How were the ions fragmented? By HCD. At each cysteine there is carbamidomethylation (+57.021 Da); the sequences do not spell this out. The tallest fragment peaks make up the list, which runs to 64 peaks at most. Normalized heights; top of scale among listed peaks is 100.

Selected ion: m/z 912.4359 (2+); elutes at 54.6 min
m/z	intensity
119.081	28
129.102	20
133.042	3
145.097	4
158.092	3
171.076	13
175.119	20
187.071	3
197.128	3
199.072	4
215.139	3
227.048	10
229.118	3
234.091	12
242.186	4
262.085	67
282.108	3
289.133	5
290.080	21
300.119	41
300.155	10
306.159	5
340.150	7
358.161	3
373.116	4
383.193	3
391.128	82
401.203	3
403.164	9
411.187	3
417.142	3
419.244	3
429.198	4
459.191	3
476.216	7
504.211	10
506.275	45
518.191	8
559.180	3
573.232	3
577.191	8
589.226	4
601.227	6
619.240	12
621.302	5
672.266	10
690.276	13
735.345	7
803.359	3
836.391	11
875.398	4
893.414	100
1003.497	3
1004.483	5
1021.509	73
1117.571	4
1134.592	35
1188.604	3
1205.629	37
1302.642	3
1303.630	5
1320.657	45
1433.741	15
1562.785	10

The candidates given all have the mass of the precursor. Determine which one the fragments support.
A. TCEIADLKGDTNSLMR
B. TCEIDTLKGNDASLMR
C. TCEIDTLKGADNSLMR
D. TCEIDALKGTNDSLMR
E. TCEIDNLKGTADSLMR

The peptide is TCEIDALKGTNDSLMR (D).

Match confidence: near certain
Annotated peaks: 175.119 [y1]; 306.159 [y2]; 419.244 [y3]; 506.275 [y4]; 621.302 [y5]; 735.345 [y6]; 836.391 [y7]; 893.414 [y8]; 1021.509 [y9]; 1134.592 [y10]; 1205.629 [y11]; 1320.657 [y12]; 1433.741 [y13]; 1562.785 [y14]; 262.085 [b2]; 391.128 [b3]; 504.211 [b4]; 619.240 [b5]; 690.276 [b6]; 803.359 [b7]; 158.092 [y1-NH3]; 289.133 [y2-NH3]; 875.398 [y8-H2O]; 1003.497 [y9-H2O]; 1004.483 [y9-NH3]; 1117.571 [y10-NH3]; 1188.604 [y11-NH3]; 1302.642 [y12-H2O]; 1303.630 [y12-NH3]; 373.116 [b3-H2O]; 601.227 [b5-H2O]; 672.266 [b6-H2O]; 234.091 [a2]; 476.216 [a4]; 187.071 [DA internal]; 229.118 [ID internal]; 242.186 [LK internal]; 290.080 [CE internal]; 300.155 [IDA internal]; 340.150 [EID-H2O internal]; 358.161 [EID internal]; 403.164 [CEI internal]; 429.198 [EIDA internal]; 518.191 [CEID internal]; 133.042 [imm(C(cam))]